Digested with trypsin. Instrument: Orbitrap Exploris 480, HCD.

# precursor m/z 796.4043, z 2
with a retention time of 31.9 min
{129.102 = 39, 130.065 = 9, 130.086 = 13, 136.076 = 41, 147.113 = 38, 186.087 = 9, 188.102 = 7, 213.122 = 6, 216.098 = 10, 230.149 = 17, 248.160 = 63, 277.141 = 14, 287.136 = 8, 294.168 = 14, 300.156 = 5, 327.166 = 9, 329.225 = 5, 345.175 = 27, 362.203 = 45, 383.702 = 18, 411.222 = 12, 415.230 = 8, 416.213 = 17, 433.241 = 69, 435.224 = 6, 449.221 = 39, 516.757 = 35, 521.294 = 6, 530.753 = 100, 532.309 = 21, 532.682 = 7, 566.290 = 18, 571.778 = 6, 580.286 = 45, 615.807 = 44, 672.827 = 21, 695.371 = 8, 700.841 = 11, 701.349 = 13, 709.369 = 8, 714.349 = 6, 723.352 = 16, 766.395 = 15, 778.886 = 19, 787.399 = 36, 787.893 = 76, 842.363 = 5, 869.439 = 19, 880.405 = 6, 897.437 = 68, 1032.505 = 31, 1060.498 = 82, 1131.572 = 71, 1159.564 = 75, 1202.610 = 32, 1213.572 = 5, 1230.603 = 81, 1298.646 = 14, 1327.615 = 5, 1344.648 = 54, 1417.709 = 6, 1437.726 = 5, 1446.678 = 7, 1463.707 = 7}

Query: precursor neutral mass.
1590.794 Da [(m/z − 1.00728) × 2].

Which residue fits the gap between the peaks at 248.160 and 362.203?
The spacing comes out at 114.043. That corresponds to asparagine (N), residue mass 114.043.

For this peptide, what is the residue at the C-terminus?
K (lysine).

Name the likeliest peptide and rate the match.
HRLNSTGMYVANTK
Conf.: 99%

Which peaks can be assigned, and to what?
y1	147.11
y2	248.16
y3	362.20
y4	433.24
y5	532.31
y6	695.37
y12	1298.65
b2	294.17
b4	521.29
b6	709.37
b7	766.40
b7(2+)	383.70
b8	897.44
b8(2+)	449.22
b9	1060.50
b9(2+)	530.75
b10	1159.56
b10(2+)	580.29
b11	1230.60
b11(2+)	615.81
b12	1344.65
b12(2+)	672.83
b13(2+)	723.35
y1-H2O	129.10
y1-NH3	130.09
y2-H2O	230.15
y3-NH3	345.18
y4-H2O	415.23
y4-NH3	416.21
y13-NH3	1437.73
b2-NH3	277.14
b8-NH3	880.41
b10-NH3(2+)	571.78
b11-NH3	1213.57
b12-NH3	1327.62
b13-H2O(2+)	714.35
a8	869.44
a9	1032.51
a10	1131.57
a11	1202.61
p-H2O(2+)	787.40
p-NH3(2+)	787.89
int(AN)	186.09
int(NT-CO)	188.10
int(NT)	216.10
int(ANT)	287.14
Imm-Y	136.08

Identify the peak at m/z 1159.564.
m/z 1159.564: b10, the first 10 residues (HRLNSTGMYV), charge 1+.

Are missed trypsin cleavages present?
Missed cleavage count: 1; located after R2.